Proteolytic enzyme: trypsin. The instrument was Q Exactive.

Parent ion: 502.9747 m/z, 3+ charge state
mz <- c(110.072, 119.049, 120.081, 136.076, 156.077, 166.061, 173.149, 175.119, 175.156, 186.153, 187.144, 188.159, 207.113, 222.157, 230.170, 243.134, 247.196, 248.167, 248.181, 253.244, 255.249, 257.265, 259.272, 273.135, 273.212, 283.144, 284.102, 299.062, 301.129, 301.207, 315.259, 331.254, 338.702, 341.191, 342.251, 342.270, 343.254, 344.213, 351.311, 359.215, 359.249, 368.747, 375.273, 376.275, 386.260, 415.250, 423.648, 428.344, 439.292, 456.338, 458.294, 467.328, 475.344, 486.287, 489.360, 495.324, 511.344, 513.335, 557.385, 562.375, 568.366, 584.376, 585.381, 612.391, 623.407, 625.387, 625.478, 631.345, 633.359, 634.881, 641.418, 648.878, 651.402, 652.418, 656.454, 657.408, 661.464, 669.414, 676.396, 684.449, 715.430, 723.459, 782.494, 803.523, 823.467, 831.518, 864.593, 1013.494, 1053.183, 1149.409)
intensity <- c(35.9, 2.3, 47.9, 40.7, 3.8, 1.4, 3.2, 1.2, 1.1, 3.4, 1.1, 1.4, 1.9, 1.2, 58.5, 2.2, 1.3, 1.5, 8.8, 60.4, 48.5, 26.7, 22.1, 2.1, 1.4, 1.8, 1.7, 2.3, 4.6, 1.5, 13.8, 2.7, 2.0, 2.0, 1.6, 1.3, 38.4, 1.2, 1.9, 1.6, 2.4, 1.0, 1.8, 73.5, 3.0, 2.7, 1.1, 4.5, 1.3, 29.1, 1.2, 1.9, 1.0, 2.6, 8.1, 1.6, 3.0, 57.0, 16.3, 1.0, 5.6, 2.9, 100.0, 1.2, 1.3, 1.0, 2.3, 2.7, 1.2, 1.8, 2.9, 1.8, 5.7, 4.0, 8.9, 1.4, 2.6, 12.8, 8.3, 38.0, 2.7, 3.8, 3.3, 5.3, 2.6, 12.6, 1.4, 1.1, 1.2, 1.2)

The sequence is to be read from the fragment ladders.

Taking the precursor at m/z 502.9747 with its charge of 3+, we get a neutral mass of 1505.902 Da.

From a start of water plus a proton (19.018), the y ions read from the C-terminal end:
y1 376.275: +357.257 = K(+229.16)
y2 513.335: +137.060 = H
y3 676.396: +163.061 = Y
y4 823.467: +147.071 = F
Remaining mass between the last y ion and MH+: 683.44 = a gap, left open

b series, N-terminal residue first, counted from a proton (1.007):
b1 343.254: +342.247 = L/I with the terminal +229.16
b2 456.338: +113.084 = L/I
b3 585.381: +129.043 = E
b4 684.449: +99.068 = V
b5 831.518: +147.069 = F
Taking water and the last b ion from MH+ leaves 657.38 = a gap, left open

The match is [+229.1629]-LLEVFYHK[+229.1629] (calculated mass 1505.901 Da). Caveat: nothing in these steps tells L from I.

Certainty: 99%
Annotation: {"y1": 376.275, "y2": 513.335, "y3": 676.396, "y3++": 338.702, "y4": 823.467, "b1": 343.254, "b2": 456.338, "b3": 585.381, "b4": 684.449, "b5": 831.518, "y1-NH3": 359.249, "y2-H2O": 495.324, "a1": 315.259, "a2": 428.344, "a3": 557.385, "a4": 656.454, "a5": 803.523, "int(LE)": 243.134, "int(YH-CO)": 273.135, "int(YH)": 301.129, "immonium H": 110.072, "immonium F": 120.081, "immonium Y": 136.076, "tag ion": 230.170}